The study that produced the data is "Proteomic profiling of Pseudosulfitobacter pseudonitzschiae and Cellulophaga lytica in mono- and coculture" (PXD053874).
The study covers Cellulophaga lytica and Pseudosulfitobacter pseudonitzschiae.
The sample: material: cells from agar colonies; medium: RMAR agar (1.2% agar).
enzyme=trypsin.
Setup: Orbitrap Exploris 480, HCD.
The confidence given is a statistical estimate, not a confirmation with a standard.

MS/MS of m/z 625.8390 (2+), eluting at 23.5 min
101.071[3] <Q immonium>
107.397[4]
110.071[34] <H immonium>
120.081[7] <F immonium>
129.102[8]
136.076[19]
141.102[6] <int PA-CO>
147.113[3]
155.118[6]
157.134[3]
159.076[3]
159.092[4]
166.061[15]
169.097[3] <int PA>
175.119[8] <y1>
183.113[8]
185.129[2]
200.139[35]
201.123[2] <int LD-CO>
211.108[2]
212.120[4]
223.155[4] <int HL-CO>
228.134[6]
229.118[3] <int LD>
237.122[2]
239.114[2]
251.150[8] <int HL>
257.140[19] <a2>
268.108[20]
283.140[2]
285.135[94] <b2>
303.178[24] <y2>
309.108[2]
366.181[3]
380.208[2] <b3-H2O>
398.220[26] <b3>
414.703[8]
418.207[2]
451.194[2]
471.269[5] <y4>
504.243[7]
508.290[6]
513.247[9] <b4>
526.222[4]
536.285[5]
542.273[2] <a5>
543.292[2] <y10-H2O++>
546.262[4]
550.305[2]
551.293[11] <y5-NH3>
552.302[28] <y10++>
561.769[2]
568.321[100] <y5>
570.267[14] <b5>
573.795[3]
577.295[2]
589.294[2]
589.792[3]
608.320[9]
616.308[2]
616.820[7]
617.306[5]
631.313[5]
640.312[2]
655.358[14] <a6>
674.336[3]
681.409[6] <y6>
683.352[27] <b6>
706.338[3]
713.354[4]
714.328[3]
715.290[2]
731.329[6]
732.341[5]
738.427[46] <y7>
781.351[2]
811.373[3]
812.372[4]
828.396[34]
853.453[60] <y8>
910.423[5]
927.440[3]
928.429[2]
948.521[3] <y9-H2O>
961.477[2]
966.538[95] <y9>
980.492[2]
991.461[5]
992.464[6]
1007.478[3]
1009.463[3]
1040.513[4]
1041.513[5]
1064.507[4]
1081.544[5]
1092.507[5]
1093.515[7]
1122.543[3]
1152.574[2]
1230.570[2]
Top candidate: FHLDGIPPAQR (99%)
Formula: C57H87N17O15 | Error: +5.3 ppm | Observed mass: 1249.663 Da | Order not shown by the fragments: P8-A9
Likely co-fragmented peptide: NLDAYNNHIVLHTYPGQQDQR, charge 4, m/z 624.81; its peaks: b2 228.13, y3 418.21, y4 546.26, y7 828.40, y8 991.46, y9 1092.51